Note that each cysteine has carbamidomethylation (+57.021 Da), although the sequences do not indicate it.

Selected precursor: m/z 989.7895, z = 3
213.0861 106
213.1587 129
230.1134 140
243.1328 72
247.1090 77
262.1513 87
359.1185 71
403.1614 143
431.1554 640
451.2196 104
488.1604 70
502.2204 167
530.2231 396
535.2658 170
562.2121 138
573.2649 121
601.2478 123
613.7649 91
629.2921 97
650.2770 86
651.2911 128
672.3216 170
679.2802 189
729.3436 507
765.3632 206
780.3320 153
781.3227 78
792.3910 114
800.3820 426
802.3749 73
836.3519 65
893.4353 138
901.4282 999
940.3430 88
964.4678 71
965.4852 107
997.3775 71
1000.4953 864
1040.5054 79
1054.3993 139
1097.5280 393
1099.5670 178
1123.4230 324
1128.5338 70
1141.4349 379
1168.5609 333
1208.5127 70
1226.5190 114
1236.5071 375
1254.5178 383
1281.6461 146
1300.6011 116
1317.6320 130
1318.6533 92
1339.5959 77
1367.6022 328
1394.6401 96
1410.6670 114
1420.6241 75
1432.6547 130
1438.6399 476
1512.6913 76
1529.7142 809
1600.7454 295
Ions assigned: 262.1513: y2; 535.2658: y4; 672.3216: y5; 729.3436: y6; 800.3820: y7; 901.4282: y8; 451.2196: y8²⁺; 1000.4953: y9; 1099.5670: y10; 1317.6320: y11; 1432.6547: y12; 1529.7142: y13; 765.3632: y13²⁺; 1600.7454: y14; 679.2802: b6; 780.3320: b7; 997.3775: b9; 1054.3993: b10; 1141.4349: b11; 1254.5178: b12; 1367.6022: b13; 1438.6399: b14; 1300.6011: y11-NH3; 1512.6913: y13-NH3; 1123.4230: b11-H2O; 562.2121: b11-H2O²⁺; 1236.5071: b12-H2O; 1420.6241: b14-H2O; 651.2911: a6; 1226.5190: a12; 213.0861: internal-PD; 230.1134: internal-TAG; 431.1554: internal-PDW[+31.9898]; 530.2231: internal-PDW[+31.9898]V; 629.2921: internal-PDW[+31.9898]VV
Sequence: SGSFYHTCGGSLIAPDW[+31.9898]VVTAGHCISR
Probability: 90%
Mods: dioxidation on W17
Monoisotopic mass: 2966.3440 Da
Error: +0.9 ppm
Bonds covered: 18 of 26
Observed mass: 2966.347 Da
Residues the ladder does not order: S1-H6, C8-G9, C24-I25, S26-R27

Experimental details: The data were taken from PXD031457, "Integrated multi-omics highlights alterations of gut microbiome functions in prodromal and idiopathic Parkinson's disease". Multi-omics study (metagenomics, metatranscriptomics, metabolomics and metaproteomics) of fecal microbiomes from people with Parkinson's disease, people with idiopathic REM sleep behaviour disorder (a prodrome of Parkinson's disease) and healthy controls. These runs are label-free metaproteomics of stool samples, aimed at functional differences of the gut microbiome between the groups. Sample conditions: organism: human gut metagenome; material: feces. Cleaved with trypsin. Run on Q Exactive HF.